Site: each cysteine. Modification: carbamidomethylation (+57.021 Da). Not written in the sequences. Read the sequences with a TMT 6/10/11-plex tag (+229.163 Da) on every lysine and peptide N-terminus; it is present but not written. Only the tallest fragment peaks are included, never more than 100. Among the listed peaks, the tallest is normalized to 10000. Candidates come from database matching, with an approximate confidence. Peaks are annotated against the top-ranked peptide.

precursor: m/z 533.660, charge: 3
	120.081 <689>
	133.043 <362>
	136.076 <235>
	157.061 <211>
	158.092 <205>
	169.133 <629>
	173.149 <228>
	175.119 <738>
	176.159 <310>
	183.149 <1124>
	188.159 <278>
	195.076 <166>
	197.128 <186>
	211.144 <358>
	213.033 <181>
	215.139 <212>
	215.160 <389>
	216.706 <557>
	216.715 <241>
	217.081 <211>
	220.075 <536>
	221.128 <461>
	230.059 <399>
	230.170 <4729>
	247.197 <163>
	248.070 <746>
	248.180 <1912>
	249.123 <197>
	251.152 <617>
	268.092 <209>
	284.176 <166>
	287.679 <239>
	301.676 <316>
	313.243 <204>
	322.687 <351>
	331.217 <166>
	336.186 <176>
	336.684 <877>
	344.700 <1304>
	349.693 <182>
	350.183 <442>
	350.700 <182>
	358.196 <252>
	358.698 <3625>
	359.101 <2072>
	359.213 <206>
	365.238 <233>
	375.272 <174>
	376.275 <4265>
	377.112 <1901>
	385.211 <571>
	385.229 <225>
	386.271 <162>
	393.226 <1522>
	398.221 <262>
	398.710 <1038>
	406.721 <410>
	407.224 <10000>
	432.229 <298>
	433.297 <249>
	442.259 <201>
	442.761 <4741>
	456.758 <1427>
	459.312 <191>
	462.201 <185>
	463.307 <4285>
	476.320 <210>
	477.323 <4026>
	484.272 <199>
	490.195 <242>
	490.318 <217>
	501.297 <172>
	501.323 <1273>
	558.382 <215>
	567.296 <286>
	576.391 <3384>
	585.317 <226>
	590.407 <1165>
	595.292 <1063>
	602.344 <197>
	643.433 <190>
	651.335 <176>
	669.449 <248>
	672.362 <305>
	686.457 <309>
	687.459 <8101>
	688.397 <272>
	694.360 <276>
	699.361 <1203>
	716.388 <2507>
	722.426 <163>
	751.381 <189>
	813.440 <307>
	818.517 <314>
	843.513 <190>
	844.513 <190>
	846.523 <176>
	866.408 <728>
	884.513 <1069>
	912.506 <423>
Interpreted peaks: y1 (376.275); y2 (477.323); y3 (590.407); y4 (687.459); b1 (386.271); b2 (501.297); b2 2+ (251.152); b3 (602.344); b3 2+ (301.676); b4 (716.388); b4 2+ (358.698); b5 (813.440); b5 2+ (407.224); b6 (912.506); b6 2+ (456.758); y2-H2O (459.312); y4-H2O (669.449); b2-NH3 (484.272); b3-NH3 (585.317); b4-NH3 (699.361); b4-H2O 2+ (349.693); b4-NH3 2+ (350.183); b5-H2O 2+ (398.221); b5-NH3 2+ (398.710); a4 (688.397); a6 (884.513); internal PV-CO (169.133); internal PI-CO (183.149); internal PV (197.128); internal PI (211.144); internal IT (215.139); internal DT (217.081); intact tag (230.170)
Proposed peptide: RDTNPVPITK 99%
PTMs: only the fixed ones
Monoisotopic mass: 1597.9557 Da
Matched intensity: 55%
Cleavages seen: 9 of 9
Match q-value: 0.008
Observed mass: 1597.958 Da
Specificity: one end was not made by the enzyme
Order taken from the database: none

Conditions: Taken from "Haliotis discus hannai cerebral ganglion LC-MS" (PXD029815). Sample: Haliotis discus hannai. The sample: run type: fraction series; material: cerebral ganglion; time of day: 00:00 (group D) and 12:00 (group L) mixed in TMT set. The digest was prepared with trypsin. Mass spectrometer: LTQ FT. Fragmentation method: HCD.